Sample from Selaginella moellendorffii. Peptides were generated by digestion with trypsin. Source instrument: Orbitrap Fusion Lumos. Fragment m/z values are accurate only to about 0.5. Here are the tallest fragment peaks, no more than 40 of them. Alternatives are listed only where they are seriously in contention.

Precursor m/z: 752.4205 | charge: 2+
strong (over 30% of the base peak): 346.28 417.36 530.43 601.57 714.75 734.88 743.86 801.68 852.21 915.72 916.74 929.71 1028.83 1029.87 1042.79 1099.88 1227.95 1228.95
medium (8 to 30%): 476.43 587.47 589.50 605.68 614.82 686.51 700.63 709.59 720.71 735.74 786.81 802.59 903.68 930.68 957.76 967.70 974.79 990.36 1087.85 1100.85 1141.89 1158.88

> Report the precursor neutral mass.
Neutral mass = 2 × (m/z − 1.00728) = 1502.826 Da.

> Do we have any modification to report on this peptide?
No, none.

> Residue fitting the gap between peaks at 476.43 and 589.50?
The peaks are 113.07 apart, matching leucine or isoleucine (L/I) with residue mass 113.08.

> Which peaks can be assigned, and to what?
{"y4": 346.28, "y5 +A": 417.36, "y6 +L": 530.43, "y7 +A": 601.57, "y8 +L": 714.75, "y9 +S": 801.68, "y10 +N": 915.72, "y11 +L": 1028.83, "y12 +A": 1099.88, "y14 +GA": 1227.95, "y14²⁺": 614.82, "b5": 476.43, "b6 +L": 589.50, "b9 +NSL": 903.68, "b10 +A": 974.79, "b11 +L": 1087.85, "b12 +A": 1158.88, "y14-H2O²⁺": 605.68, "b7-NH3": 686.51, "b10-NH3": 957.76, "b12-NH3": 1141.89, "p-H2O²⁺": 743.86, "y9 isotope": 802.59, "y10 isotope": 916.74, "y11 isotope": 1029.87, "y12 isotope": 1100.85, "y14 isotope": 1228.95}

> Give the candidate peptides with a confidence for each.
YLGAALNSLALAGGGR 99%

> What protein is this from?
NADH:ubiquinone reductase (non-electrogenic) (SELMODRAFT_176951, D8S4Y4), residues 437 to 452; number of other genes with the same peptide: 1.

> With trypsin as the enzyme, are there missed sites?
No missed sites.